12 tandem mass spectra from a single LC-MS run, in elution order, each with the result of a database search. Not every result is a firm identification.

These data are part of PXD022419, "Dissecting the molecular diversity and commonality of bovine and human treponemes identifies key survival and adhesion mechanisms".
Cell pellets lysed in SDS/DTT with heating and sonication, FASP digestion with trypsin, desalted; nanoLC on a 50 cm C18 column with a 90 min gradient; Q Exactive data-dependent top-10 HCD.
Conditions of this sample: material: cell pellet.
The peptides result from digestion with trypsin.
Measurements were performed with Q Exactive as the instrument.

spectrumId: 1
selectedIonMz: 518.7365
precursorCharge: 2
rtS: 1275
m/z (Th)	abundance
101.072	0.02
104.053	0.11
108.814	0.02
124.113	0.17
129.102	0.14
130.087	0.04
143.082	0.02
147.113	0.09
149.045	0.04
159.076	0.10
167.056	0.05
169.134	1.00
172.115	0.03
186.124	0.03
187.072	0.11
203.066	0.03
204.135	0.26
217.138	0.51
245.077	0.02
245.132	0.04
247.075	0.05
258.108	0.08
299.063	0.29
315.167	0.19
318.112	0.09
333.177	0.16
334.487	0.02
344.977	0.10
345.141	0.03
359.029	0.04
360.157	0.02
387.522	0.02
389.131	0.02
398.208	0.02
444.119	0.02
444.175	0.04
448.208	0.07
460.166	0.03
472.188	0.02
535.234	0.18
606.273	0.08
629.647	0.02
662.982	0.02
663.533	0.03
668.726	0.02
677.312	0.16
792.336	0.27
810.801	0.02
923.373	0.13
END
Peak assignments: {"y1 +K": 147.113, "y2 +G": 204.135, "y3 +E": 333.177, "y4 +D": 448.208, "y5 +S": 535.234, "y6 +A": 606.273, "y7 +A": 677.312, "y8 +D": 792.336, "y9 +M": 923.373, "b2 +IM": 245.132, "b3 +D": 360.157, "y1-H2O": 129.102, "y1-NH3": 130.087, "y2-H2O": 186.124, "y3-H2O": 315.167, "a2": 217.138, "internal-AA": 143.082, "internal-AS": 159.076, "internal-DA": 187.072, "internal-SD": 203.066, "internal-DE": 245.077, "internal-MD": 247.075, "internal-DAA": 258.108, "internal-MDA": 318.112, "internal-DAAS": 345.141, "internal-SDEG": 389.131, "immonium M": 104.053}
Putative IDs:
1. IMDAASDEGK (99%)
Elemental formula: C41H69N11O18S; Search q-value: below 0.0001; Observed mass: 1035.458 Da

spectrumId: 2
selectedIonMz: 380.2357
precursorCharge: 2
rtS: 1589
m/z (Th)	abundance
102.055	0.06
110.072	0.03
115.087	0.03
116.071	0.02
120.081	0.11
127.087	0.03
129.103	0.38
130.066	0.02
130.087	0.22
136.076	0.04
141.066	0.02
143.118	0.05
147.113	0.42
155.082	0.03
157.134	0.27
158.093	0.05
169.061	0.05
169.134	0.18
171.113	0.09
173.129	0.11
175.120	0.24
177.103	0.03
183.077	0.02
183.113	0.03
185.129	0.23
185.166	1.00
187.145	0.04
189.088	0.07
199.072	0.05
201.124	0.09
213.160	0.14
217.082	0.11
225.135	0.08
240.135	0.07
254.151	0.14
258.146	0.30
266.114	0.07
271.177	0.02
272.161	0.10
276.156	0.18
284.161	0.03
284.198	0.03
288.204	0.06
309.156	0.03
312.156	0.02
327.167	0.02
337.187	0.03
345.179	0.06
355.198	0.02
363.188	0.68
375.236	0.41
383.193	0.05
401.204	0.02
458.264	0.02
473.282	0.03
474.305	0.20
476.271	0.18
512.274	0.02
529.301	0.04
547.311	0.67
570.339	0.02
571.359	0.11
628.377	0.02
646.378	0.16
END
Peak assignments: {"y1 +K": 147.113, "y2 +E": 276.156, "y3 +S": 363.188, "y4 +L": 476.271, "y5 +A": 547.311, "y6 +V": 646.378, "b2 +LV": 213.160, "b3 +A": 284.198, "y1-H2O": 129.103, "y1-NH3": 130.087, "y2-H2O": 258.146, "y3-H2O": 345.179, "y4-H2O": 458.264, "y5-H2O": 529.301, "a2": 185.166, "internal-VA-CO": 143.118, "internal-AL-CO": 157.134, "internal-VA": 171.113, "internal-LS-CO": 173.129, "internal-LS-H2O": 183.113, "internal-AL": 185.129, "internal-SE-CO": 189.088, "internal-SE-H2O": 199.072, "internal-LS": 201.124, "internal-SE": 217.082, "internal-ALS-H2O": 254.151, "internal-ALS": 272.161, "internal-ALSE": 401.204, "immonium E": 102.055}
Putative IDs:
1. LVALSEK (99%)
Elemental formula: C34H62N8O11; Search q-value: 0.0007; Observed mass: 758.457 Da
Likely also present: EGPVSLR [z=2] - y1 175.120, y2 288.204, y3 375.236, b4 383.193, y4 474.305, y5 571.359, y6 628.377

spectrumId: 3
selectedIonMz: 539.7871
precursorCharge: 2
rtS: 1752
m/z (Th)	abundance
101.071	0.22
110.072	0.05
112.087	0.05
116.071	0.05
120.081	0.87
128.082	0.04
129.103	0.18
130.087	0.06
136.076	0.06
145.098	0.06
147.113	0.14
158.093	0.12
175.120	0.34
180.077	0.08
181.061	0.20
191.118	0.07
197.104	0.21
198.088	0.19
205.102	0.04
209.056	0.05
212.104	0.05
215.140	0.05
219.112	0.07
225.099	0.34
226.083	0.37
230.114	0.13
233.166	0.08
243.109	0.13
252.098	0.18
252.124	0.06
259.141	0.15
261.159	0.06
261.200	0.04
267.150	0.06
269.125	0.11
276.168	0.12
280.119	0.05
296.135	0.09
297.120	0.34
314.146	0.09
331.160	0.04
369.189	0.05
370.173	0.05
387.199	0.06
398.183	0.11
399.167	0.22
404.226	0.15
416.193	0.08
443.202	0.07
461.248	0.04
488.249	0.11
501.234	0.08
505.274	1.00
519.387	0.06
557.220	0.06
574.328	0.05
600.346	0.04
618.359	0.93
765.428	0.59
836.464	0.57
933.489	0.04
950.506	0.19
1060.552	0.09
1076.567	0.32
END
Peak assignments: {"y1 +R": 175.120, "y2 +T": 276.168, "y3 +Q": 404.226, "y4 +T": 505.274, "y5 +I": 618.359, "y6 +F": 765.428, "y7 +A": 836.464, "y8 +N": 950.506, "b2 +QN": 243.109, "b3 +A": 314.146, "y1-NH3": 158.093, "y2-NH3": 259.141, "y3-NH3": 387.199, "y4-NH3": 488.249, "y5-H2O": 600.346, "y8-NH3": 933.489, "b2-H2O": 225.099, "b2-NH3": 226.083, "b3-H2O": 296.135, "b3-NH3": 297.120, "b4-H2O": 443.202, "a1": 101.071, "internal-AF-CO": 191.118, "internal-TQ-H2O": 212.104, "internal-IT": 215.140, "internal-AF": 219.112, "internal-TQ": 230.114, "internal-FI-CO": 233.166, "internal-FI": 261.159, "internal-TQT": 331.160, "immonium R-NH3": 112.087, "immonium F": 120.081}
Putative IDs:
1. QNAFITQTR (99%)
Elemental formula: C46H75N15O15; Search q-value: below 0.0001; Observed mass: 1077.560 Da

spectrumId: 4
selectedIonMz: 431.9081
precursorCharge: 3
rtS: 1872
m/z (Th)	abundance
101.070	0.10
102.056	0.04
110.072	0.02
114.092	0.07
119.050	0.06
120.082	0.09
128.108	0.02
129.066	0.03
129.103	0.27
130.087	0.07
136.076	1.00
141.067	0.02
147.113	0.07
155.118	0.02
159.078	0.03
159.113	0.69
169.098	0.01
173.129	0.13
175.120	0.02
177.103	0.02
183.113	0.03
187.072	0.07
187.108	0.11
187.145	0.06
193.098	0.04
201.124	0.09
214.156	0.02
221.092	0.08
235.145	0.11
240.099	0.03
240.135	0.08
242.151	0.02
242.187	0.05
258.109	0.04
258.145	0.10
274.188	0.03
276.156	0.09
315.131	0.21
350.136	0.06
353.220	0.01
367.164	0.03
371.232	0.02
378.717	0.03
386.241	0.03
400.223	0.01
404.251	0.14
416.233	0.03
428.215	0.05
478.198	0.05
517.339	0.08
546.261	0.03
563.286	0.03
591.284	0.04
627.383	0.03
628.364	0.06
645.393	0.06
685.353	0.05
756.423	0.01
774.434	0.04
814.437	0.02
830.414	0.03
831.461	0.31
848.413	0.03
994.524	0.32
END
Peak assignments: {"y1 +K": 147.113, "y2 +E": 276.156, "y3 +K": 404.251, "y4 +L": 517.339, "y5 +Q": 645.393, "y6 +E": 774.434, "y7 +G": 831.461, "y7^2": 416.233, "y8 +Y": 994.524, "b2 +IS": 201.124, "y1-H2O": 129.103, "y1-NH3": 130.087, "y2-H2O": 258.145, "y3-H2O": 386.241, "y5-H2O": 627.383, "y5-NH3": 628.364, "y6-H2O": 756.423, "y6-H2O^2": 378.717, "y7-NH3": 814.437, "b2-H2O": 183.113, "a2": 173.129, "internal-GE-CO": 159.078, "internal-SV-CO": 159.113, "internal-SV-H2O": 169.098, "internal-GE": 187.072, "internal-SV": 187.108, "internal-YG-CO": 193.098, "internal-QL-CO": 214.156, "internal-YG": 221.092, "internal-EQ-H2O": 240.099, "internal-QL": 242.151, "internal-LK": 242.187, "internal-EQ": 258.109, "internal-GEQ": 315.131, "internal-YGE": 350.136, "internal-LKE-H2O": 353.220, "internal-LKE": 371.232, "internal-GEQL": 428.215, "internal-YGEQ": 478.198, "immonium Q": 101.070, "immonium E": 102.056, "immonium Y": 136.076}
Putative IDs:
1. ISVYGEQLKEK (99%)
Elemental formula: C58H96N14O19; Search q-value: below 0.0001; Observed mass: 1292.702 Da

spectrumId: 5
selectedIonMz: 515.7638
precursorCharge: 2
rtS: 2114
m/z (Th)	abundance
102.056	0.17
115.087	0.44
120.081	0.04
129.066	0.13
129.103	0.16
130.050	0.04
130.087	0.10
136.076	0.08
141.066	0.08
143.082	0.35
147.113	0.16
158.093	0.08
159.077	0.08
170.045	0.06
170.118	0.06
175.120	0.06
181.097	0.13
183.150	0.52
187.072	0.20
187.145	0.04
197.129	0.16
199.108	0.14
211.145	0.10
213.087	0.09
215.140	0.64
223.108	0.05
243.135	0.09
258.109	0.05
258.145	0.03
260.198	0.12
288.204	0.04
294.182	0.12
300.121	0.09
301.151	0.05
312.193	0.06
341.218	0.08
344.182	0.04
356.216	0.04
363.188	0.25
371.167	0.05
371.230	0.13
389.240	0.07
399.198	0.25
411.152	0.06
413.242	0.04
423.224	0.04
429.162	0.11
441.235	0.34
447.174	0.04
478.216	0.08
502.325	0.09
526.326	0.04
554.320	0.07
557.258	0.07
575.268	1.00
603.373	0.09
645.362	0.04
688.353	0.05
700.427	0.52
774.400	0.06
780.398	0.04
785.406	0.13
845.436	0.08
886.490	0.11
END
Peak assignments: {"y1 +R": 175.120, "y2 +L": 288.204, "y5 +LDE": 645.362, "y6 +E": 774.400, "y7 +A": 845.436, "y7^2": 423.224, "a2": 158.093, "immonium E": 102.056}
Putative IDs:
1. NAAELDELR (90%)
Elemental formula: C42H71N13O17; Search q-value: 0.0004; Observed mass: 1029.513 Da
Likely also present: AAGEPTIELK [z=2] - b2 143.082, y1 147.113, y2 260.198, y3 389.240, y4 502.325, y5 603.373, y6 700.427, y8 886.490

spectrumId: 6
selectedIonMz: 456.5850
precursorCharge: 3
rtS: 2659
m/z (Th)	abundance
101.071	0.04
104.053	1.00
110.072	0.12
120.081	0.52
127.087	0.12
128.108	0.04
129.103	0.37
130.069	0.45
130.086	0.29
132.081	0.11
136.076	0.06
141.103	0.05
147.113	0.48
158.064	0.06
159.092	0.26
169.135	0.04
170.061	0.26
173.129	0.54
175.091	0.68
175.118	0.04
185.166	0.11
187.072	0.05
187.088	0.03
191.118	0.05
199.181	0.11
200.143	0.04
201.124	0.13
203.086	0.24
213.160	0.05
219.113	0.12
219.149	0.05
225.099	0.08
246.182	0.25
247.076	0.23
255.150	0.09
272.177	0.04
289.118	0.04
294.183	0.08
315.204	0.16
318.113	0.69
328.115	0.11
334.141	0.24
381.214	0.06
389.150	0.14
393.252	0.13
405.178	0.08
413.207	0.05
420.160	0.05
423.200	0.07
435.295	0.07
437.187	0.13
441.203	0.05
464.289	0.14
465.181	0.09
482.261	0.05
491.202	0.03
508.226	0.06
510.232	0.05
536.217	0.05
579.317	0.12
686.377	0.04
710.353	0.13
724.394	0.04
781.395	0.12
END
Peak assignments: {"y1 +K": 147.113, "y3 +PA": 315.204, "b2 +SL": 201.124, "y1-H2O": 129.103, "y1-NH3": 130.086, "y4-NH3": 413.207, "a2": 173.129, "internal-HLGD": 423.200, "immonium M": 104.053, "immonium H": 110.072}
Putative IDs:
1. SLVLMSHLGDPAK (80%)
2. anything else (20%)
Observed mass: 1366.733 Da
Likely also present: MAMDAFVK [z=2] - b2 203.086, y2 246.182, y3 393.252, y4 464.289, y5 579.317, y6 710.353, y7 781.395

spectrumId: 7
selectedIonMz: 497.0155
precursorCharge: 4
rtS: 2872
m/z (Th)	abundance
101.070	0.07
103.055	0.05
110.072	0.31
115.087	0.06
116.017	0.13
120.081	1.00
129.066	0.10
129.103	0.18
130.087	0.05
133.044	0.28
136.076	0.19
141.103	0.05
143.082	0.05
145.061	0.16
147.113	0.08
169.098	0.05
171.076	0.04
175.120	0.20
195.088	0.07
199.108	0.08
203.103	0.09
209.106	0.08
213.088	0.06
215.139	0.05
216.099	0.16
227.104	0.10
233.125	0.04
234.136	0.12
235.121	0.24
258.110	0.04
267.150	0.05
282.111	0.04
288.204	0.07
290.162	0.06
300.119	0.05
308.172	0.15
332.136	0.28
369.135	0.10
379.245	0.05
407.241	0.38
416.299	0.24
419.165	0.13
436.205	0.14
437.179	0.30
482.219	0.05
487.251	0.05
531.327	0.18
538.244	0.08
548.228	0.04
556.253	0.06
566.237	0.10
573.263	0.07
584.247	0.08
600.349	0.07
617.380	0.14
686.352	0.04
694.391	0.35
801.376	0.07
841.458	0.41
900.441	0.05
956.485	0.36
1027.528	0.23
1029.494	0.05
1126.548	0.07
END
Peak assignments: {"y1 +K": 147.113, "y4 +SSD": 436.205, "y5 +H": 573.263, "y6 +I": 686.352, "y7 +D": 801.376, "y8 +V": 900.441, "y9 +E": 1029.494, "y10 +P": 1126.548, "b2 +HG": 195.088, "b3 +L": 308.172, "b4 +V": 407.241, "b6 +PI": 617.380, "y1-H2O": 129.103, "y1-NH3": 130.087, "b3-H2O": 290.162, "a4": 379.245, "immonium H": 110.072}
Putative IDs:
1. HGLVPIIEPEVDIHSSDK (99%)
Elemental formula: C88H141N23O29; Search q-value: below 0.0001; Observed mass: 1984.033 Da
Likely also present: HPDSFC[Carbamidomethyl]SGAADFYDKLR [z=4] - y1 175.120, b2 235.121, y2 288.204, y3 416.299, b4 437.179, y4 531.327, b5 584.247, y5 694.391, y6 841.458, y7 956.485, y8 1027.528

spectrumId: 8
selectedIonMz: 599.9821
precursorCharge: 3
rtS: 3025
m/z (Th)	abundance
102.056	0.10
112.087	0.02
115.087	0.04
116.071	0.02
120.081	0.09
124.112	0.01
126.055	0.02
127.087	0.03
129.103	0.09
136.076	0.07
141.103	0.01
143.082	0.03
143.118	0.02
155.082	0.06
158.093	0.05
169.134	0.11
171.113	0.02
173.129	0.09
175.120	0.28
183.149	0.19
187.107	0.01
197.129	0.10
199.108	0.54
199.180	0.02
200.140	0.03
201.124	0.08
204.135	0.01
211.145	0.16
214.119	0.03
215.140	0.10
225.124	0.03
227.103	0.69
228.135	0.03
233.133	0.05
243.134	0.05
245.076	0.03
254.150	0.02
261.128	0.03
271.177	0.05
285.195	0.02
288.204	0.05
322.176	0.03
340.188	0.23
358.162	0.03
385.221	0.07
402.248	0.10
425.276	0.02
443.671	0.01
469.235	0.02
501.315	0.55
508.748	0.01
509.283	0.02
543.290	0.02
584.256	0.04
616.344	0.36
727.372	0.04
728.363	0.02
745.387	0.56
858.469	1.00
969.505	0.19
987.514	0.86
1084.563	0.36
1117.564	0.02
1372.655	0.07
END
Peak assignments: {"y1 +R": 175.120, "y8^2": 508.748, "y12": 1372.655, "b2 +AA": 143.082, "b14^2": 728.363, "y1-NH3": 158.093, "a2": 115.087, "immonium E": 102.056, "immonium R-NH3": 112.087}
Putative IDs:
1. AAGLLVAADRWDSEAPR (90%)
Elemental formula: C78H124N24O25; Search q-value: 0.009; Observed mass: 1796.924 Da
Likely also present: LPELEDVNIR [z=2] - b2 211.145, y2 288.204, b3 340.188, y3 402.248, y4 501.315, y5 616.344, y6 745.387, y7 858.469, y8 987.514, y9 1084.563

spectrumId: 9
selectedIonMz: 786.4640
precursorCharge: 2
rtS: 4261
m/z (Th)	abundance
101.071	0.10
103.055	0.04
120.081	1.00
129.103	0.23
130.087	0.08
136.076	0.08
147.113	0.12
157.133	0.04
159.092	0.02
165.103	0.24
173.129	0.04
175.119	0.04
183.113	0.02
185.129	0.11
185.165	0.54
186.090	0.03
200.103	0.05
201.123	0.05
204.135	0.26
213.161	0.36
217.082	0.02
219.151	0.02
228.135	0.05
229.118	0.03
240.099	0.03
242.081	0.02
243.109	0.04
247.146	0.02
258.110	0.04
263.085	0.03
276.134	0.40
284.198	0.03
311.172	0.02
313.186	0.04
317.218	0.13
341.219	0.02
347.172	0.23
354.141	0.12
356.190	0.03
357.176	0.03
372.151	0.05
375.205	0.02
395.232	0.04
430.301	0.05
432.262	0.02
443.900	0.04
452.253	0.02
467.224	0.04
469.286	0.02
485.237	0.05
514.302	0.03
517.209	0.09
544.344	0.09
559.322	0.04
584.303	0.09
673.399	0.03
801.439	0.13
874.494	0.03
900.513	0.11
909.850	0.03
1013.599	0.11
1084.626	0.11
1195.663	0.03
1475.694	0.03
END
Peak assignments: {"y1 +K": 147.113, "y2 +G": 204.135, "y3 +L": 317.218, "y4 +L": 430.301, "y5 +N": 544.344, "y7 +EQ": 801.439, "y9 +LV": 1013.599, "y10 +A": 1084.626, "b2 +LV": 213.161, "b5 +FQA": 559.322, "b8 +LVE": 900.513, "y1-H2O": 129.103, "y1-NH3": 130.087, "y11-NH3": 1195.663, "a2": 185.165, "internal-AL-CO": 157.133, "internal-AL": 185.129, "internal-QA": 200.103, "internal-VE-CO": 201.123, "internal-NL": 228.135, "internal-VE": 229.118, "internal-EQ-H2O": 240.099, "internal-QN": 243.109, "internal-EQ": 258.110, "internal-FQ": 276.134, "internal-ALV": 284.198, "internal-QAL": 313.186, "internal-NLL": 341.219, "internal-FQA": 347.172, "internal-EQN-H2O": 354.141, "internal-QNL": 356.190, "internal-VEQ": 357.176, "internal-EQN": 372.151, "internal-EQNL": 485.237, "immonium Q": 101.071, "immonium F": 120.081}
Putative IDs:
1. LVFQALVEQNLLGK (99%)
Elemental formula: C73H122N18O20; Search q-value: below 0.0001; Observed mass: 1570.913 Da

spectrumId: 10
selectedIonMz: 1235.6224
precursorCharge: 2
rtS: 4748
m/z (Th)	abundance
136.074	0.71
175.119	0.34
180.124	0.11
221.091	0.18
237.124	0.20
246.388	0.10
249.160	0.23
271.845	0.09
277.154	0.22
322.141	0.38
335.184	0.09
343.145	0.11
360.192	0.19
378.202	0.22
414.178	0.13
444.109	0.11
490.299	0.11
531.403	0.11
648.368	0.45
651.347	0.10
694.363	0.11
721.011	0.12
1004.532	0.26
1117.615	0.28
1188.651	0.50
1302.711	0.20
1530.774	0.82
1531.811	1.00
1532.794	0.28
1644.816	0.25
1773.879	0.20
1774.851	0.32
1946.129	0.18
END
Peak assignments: {"y1 +R": 175.119, "y4 +TTL": 490.299, "y6 +SA": 648.368, "y9 +ENL": 1004.532, "y10 +I": 1117.615, "y11 +A": 1188.651, "y12 +N": 1302.711, "y14 +PM": 1530.774, "y15 +N": 1644.816, "y16 +E": 1773.879, "b2 +LY": 277.154, "b3 +T": 378.202, "b3-H2O": 360.192, "a2": 249.160, "internal-YG": 221.091, "internal-TYG": 322.141, "internal-NPM": 343.145, "internal-PMNA": 414.178, "immonium Y": 136.074}
Putative IDs:
1. LYTYGVENPMNAIENLSATTLR (99%)
Elemental formula: C108H172N28O36S; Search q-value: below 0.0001; Observed mass: 2469.230 Da

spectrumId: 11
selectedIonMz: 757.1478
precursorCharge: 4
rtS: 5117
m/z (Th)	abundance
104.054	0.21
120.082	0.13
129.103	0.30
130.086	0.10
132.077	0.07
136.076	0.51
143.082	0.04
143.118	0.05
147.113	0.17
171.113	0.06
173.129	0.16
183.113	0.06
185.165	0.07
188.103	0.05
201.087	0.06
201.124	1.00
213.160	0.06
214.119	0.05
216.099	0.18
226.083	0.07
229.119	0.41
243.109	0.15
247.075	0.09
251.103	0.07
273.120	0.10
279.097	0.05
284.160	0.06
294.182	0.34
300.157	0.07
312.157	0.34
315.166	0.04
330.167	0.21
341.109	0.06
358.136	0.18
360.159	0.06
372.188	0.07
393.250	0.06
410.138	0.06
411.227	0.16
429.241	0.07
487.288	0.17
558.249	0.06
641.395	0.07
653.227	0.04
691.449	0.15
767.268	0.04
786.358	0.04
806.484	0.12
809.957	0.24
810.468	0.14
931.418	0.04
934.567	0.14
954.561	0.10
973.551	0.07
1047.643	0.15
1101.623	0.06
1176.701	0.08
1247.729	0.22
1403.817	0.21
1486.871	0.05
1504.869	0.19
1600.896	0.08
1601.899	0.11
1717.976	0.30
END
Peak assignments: {"y1 +K": 147.113, "y2 +F": 294.182, "y3 +V": 393.250, "y6 +GKL": 691.449, "y7 +D": 806.484, "y8 +K": 934.567, "y9 +L": 1047.643, "y10 +E": 1176.701, "y11 +A": 1247.729, "y13 +GV": 1403.817, "y14 +T": 1504.869, "y15^2 +N": 809.957, "y16 +V": 1717.976, "y18^2 +DL": 973.551, "b2 +DL": 229.119, "b3 +T": 330.167, "b4 +V": 429.241, "b7 +NQD": 786.358, "y1-H2O": 129.103, "y1-NH3": 130.086, "y14-H2O": 1486.871, "y15-H2O": 1600.896, "y15-NH3": 1601.899, "b3-H2O": 312.157, "b4-H2O": 411.227, "b8-H2O": 931.418, "a2": 201.124, "internal-VA-CO": 143.118, "internal-VA": 171.113, "internal-LV-CO": 185.165, "internal-NT-CO": 188.103, "internal-AE": 201.087, "internal-LV": 213.160, "internal-VN": 214.119, "internal-NT": 216.099, "internal-NQ": 243.109, "internal-MD": 247.075, "internal-DY-CO": 251.103, "internal-NTG": 273.120, "internal-DY": 279.097, "internal-VAE": 300.157, "internal-TVN": 315.166, "internal-NQD": 358.136, "internal-MDL": 360.159, "internal-VNTG": 372.188, "internal-DYM": 410.138, "immonium M": 104.054, "immonium F": 120.082, "immonium Y": 136.076}
Putative IDs:
1. DLTVNQDYMDLVNTGVAELKDGKLVFK (99%)
Elemental formula: C134H217N33O44S; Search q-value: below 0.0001; Observed mass: 3024.562 Da

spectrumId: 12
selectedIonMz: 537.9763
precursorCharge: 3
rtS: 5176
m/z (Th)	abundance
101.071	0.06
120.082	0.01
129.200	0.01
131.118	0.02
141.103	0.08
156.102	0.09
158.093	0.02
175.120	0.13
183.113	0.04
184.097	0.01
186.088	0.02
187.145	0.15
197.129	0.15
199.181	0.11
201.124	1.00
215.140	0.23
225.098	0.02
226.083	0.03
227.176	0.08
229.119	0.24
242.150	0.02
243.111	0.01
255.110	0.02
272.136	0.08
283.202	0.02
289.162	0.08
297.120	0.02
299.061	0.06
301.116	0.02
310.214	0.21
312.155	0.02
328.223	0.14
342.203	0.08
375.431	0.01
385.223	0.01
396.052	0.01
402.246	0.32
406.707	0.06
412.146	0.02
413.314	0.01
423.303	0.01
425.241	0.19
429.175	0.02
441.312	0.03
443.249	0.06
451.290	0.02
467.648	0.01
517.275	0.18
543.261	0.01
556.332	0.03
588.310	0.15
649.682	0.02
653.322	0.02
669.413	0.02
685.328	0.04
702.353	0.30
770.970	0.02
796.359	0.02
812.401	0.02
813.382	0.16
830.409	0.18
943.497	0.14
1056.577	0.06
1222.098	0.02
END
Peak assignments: {"y1 +R": 175.120, "y2 +N": 289.162, "y3 +I": 402.246, "y4 +D": 517.275, "y5 +A": 588.310, "y6 +N": 702.353, "y7 +Q": 830.409, "y8 +I": 943.497, "y9 +L": 1056.577, "b2 +DI": 229.119, "b3 +I": 342.203, "b4 +T": 443.249, "b5 +L": 556.332, "b6 +L": 669.413, "y1-NH3": 158.093, "y2-NH3": 272.136, "y3-NH3": 385.223, "y6-NH3": 685.328, "y7-H2O": 812.401, "y7-NH3": 813.382, "y7-H2O^2": 406.707, "b4-H2O": 425.241, "a2": 201.124, "internal-NA": 186.088, "internal-IT-CO": 187.145, "internal-IT-H2O": 197.129, "internal-II-CO": 199.181, "internal-IT": 215.140, "internal-II": 227.176, "internal-IQ": 242.150, "internal-QN": 243.111, "internal-NAD": 301.116, "internal-IIT-H2O": 310.214, "internal-IIT": 328.223, "internal-QNAD": 429.175, "immonium Q": 101.071}
Putative IDs:
1. DIITLLIQNADINR (99%)
Elemental formula: C70H122N20O23; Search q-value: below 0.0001; Observed mass: 1610.907 Da